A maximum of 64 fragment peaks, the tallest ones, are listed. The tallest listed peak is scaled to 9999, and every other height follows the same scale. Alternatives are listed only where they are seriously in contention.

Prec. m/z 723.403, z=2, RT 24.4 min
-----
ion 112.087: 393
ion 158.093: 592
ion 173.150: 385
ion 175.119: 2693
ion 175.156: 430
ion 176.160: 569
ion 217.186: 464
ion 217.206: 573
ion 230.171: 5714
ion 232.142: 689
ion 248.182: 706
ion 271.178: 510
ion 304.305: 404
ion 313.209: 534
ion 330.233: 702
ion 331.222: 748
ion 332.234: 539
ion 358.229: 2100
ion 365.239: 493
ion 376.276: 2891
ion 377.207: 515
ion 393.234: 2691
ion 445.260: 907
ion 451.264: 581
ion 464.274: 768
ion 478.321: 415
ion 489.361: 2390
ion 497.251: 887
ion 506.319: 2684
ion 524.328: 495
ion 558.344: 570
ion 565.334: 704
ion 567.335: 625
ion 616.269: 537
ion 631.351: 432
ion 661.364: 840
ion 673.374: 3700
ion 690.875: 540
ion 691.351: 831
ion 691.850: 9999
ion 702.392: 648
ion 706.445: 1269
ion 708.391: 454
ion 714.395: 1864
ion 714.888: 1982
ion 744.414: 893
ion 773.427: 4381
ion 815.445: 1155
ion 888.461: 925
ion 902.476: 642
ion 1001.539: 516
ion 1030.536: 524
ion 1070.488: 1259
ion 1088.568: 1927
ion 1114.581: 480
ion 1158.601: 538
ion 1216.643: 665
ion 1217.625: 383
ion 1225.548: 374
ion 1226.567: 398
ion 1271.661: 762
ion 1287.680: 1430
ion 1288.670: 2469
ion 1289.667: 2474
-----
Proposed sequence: (+229.16)-QSLDAASQQLR 99%
Mods: a TMT 6/10/11-plex tag on the N-terminus
Matched intensity: 42%
Backbone bonds with an ion: 10 of 10
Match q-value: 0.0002
Order not fixed by the main ion series: none
Interpreted peaks: 112.087 (Imm-R-NH3), 158.093 (y1-NH3), 175.119 (y1), 230.171 (cleaved tag), 271.178 (y2-NH3), 330.233 (a1), 358.229 (b1), 445.260 (b2), 558.344 (b3), 631.351 (y5), 673.374 (b4), 702.392 (y6), 714.395 (precursor-H2O(2+)), 714.888 (precursor-NH3(2+)), 744.414 (b5), 773.427 (y7), 815.445 (b6), 888.461 (y8), 902.476 (b7), 1001.539 (y9), 1030.536 (b8), 1088.568 (y10), 1158.601 (b9)

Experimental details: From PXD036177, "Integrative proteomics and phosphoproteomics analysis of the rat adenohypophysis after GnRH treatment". Sample origin: Rattus norvegicus. The sample: material: adenohypophysis; multiplexed conditions: negative control and GnRH (gonadorelin) treated. Cleavage enzyme: trypsin. Measured on Q Exactive HF (HCD).